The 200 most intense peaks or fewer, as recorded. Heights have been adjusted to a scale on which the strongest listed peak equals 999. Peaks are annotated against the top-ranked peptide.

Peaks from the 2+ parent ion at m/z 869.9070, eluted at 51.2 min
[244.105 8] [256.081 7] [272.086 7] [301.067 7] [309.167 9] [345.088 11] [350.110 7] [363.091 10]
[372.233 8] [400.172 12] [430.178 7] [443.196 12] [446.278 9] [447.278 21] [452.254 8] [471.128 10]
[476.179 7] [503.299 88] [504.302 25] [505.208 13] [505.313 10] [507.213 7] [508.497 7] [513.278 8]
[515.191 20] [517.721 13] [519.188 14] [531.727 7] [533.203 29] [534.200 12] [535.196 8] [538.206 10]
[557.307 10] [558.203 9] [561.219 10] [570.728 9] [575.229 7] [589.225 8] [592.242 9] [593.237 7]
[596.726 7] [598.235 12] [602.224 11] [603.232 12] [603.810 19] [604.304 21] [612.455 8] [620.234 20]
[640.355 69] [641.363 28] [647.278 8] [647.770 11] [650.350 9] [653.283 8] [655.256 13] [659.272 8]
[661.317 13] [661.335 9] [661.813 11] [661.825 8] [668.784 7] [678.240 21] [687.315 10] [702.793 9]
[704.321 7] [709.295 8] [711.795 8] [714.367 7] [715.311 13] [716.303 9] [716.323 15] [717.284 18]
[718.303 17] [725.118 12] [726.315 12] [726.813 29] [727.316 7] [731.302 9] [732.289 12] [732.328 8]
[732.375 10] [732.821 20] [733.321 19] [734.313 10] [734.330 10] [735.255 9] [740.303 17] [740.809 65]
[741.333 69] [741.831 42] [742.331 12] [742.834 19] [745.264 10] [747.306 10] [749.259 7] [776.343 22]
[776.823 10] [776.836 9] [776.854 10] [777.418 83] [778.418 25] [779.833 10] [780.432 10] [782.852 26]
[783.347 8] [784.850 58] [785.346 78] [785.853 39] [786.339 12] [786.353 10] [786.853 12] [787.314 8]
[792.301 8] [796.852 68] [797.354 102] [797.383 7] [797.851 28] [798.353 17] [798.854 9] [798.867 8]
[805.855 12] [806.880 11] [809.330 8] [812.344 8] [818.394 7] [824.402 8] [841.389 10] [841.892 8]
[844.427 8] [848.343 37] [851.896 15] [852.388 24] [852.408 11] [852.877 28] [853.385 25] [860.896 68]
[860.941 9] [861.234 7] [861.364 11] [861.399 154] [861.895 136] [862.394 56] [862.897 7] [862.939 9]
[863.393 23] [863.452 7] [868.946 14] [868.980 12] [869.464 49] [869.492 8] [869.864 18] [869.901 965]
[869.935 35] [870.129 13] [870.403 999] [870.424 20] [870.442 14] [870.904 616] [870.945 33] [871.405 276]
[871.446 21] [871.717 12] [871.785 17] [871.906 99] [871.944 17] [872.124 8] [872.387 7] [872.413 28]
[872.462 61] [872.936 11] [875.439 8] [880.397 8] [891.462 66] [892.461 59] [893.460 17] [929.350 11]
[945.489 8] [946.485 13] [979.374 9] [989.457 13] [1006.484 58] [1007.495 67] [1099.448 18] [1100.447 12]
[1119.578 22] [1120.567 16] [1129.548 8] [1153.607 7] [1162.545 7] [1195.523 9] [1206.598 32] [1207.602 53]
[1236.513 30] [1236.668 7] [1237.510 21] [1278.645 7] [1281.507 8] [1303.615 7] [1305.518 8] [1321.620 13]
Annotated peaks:
- b4-H2O+, 400.17
- y3+, 446.28
- int(LSC[Carbamidomethyl]D), 476.18
- y4+, 503.30
- y4+ M+1, 504.30
- a5+, 505.21
- b5-H2O+, 515.19
- b5+, 533.20
- a6+, 592.24
- b6-H2O+, 602.22
- y10++, 603.81
- b6+, 620.23
- y5+, 640.36
- y5+ M+1, 641.36
- b12++, 647.28
- y11++, 661.32
- y11++ M+1, 661.81
- b7-H2O+, 715.31
- b13-H2O++, 731.30
- y12-H2O++, 732.33
- y12-NH3++, 732.82
- y12-NH3++ M+1, 733.32
- b13++, 740.30
- y12++, 741.33
- y12++ M+1, 741.83
- y12++ M+2, 742.33
- y12++ M+3, 742.83
- y13-NH3++, 776.34
- y6+, 777.42
- y6+ M+1, 778.42
- y13++, 784.85
- y13++ M+1, 785.35
- y13++ M+2, 785.85
- y13++ M+3, 786.35
- b14++, 796.85
- b14++ M+1, 797.35
- b14++ M+2, 797.85
- b14++ M+3, 798.35
- y14++, 841.39
- y14++ M+1, 841.89
- b8+, 848.34
- prec-H2O++, 860.90
- prec-NH3++, 861.40
- prec-NH3++ M+1, 861.90
- prec-NH3++ M+2, 862.39
- prec-NH3++ M+3, 862.90
- prec++, 869.90
- prec++ M+1, 870.40
- prec++ M+2, 870.90
- prec++ M+3, 871.41
- y7+, 891.46
- y7+ M+1, 892.46
- y7+ M+2, 893.46
- y8-NH3+, 989.46
- y8+, 1006.48
- y8+ M+1, 1007.50
- b10+, 1099.45
- b10+ M+1, 1100.45
- y9+, 1119.58
- y10+, 1206.60
- b11+, 1236.51
- b11+ M+1, 1237.51
- y11-H2O+, 1303.62
- y11+, 1321.62
What it could be: {"GLSC[Carbamidomethyl]DSLDNHHGWIK": "moderate, 70%", "GLSC[Carbamidomethyl]DSIDNHHGWIK": "very low, 30%"}

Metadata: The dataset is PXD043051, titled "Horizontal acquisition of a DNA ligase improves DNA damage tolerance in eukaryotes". The material is from Adineta vaga. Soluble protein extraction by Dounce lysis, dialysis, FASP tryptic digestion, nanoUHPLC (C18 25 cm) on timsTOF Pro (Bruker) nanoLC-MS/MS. Sample conditions: material: whole animal soluble protein extract. The digesting enzyme was trypsin. Spectra from timsTOF Pro.